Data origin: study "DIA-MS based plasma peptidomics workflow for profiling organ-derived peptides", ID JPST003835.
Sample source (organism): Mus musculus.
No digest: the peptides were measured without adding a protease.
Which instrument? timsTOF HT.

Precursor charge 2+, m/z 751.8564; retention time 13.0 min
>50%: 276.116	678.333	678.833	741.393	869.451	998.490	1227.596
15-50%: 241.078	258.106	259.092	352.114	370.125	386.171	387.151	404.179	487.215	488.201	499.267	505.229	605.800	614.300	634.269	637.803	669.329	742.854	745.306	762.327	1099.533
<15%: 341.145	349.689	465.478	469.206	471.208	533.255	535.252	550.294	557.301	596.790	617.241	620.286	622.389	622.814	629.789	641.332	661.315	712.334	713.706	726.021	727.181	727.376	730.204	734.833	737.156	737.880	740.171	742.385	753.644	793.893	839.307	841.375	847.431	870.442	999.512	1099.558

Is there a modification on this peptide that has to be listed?
None to report.

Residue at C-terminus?
Glutamate, E.

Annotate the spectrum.
258.106 y2-H2O, 259.092 y2-NH3, 276.116 y2, 386.171 y3-H2O, 387.151 y3-NH3, 404.179 y3, 487.215 y4-H2O, 488.201 y4-NH3, 499.267 b5, 505.229 y4, 605.800 b11-NH3++, 614.300 b11++, 617.241 y5-NH3, 634.269 y5, 637.803 y11++, 669.329 b12-H2O++, 678.333 b12++, 678.833 b12++ 13C, 741.393 b7, 742.854 parent-H2O++, 745.306 y6-NH3, 762.327 y6, 869.451 b8, 998.490 b9, 1099.533 b10, 1227.596 b11

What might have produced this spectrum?
DLGGRELQETQQE [very strong]

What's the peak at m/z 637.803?
That's y11++ at m/z 637.803, in other words the last 11 residues (GGRELQETQQE), charge 2+.